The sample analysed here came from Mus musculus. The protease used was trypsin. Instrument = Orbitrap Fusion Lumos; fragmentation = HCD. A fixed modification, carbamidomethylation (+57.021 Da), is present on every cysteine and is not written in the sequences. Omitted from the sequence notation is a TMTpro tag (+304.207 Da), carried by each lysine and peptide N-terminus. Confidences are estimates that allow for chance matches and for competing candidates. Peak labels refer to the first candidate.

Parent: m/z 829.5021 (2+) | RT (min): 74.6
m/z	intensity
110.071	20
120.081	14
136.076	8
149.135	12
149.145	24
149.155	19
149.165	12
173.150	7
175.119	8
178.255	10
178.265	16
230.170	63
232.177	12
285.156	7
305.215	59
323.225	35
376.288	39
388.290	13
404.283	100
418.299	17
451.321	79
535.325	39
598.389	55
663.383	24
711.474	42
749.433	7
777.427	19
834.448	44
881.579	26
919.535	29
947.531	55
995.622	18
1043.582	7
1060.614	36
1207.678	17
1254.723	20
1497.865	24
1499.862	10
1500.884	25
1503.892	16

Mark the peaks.
y1+ at 451.321; y2+ at 598.389; y3+ at 711.474; y5+ at 881.579; y6+ at 995.622; y8+ at 1254.723; b1+ at 404.283; b2+ at 535.325; b3+ at 663.383; b4+ at 777.427; b5+ at 834.448; b6+ at 947.531; b7+ at 1060.614; b8+ at 1207.678; b7-NH3+ at 1043.582; a1+ at 376.288; a4+ at 749.433; a6+ at 919.535; internal NGL at 285.156; immonium F at 120.081; whole tag at 305.215

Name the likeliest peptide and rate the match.
VMQNGLLFK (prob. 0.99)